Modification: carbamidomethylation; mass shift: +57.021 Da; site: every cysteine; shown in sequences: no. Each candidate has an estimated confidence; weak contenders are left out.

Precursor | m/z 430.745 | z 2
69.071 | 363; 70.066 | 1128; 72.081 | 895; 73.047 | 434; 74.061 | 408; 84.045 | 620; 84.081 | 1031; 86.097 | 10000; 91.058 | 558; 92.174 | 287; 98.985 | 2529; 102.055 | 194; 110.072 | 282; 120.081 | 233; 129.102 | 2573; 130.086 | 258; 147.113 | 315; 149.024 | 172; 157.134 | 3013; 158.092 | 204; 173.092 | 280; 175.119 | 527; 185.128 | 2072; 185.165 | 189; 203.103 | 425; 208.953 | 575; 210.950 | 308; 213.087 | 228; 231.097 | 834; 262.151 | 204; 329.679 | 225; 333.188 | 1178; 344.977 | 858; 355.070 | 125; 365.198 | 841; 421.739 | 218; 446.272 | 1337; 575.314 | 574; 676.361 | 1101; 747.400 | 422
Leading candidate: IATEIASR (99%)
Mods: none; Matched intensity: 66%; Bonds covered: 7 of 7; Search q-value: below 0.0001
Fragment annotation: y1 at 175.119; y2 at 262.151; y3 at 333.188; y4 at 446.272; y5 at 575.314; y6 at 676.361; y7 at 747.400; b2 at 185.128; y1-17 at 158.092; y6-18^2 at 329.679; y7-18^2 at 365.198; a2 at 157.134; prec-18^2 at 421.739; int(AT) at 173.092; int(TE-28) at 203.103; int(TE-18) at 213.087; int(TE) at 231.097; imm(T) at 74.061; imm(E-18) at 84.045; imm(L/I) at 86.097; imm(E) at 102.055

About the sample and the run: The sample comes from Aliivibrio salmonicida LFI1238. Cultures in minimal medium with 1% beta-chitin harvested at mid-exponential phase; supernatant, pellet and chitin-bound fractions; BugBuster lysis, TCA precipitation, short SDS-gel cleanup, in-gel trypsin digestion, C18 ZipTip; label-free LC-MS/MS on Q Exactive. Protease used: trypsin. Instrument = Q Exactive; fragmentation = HCD.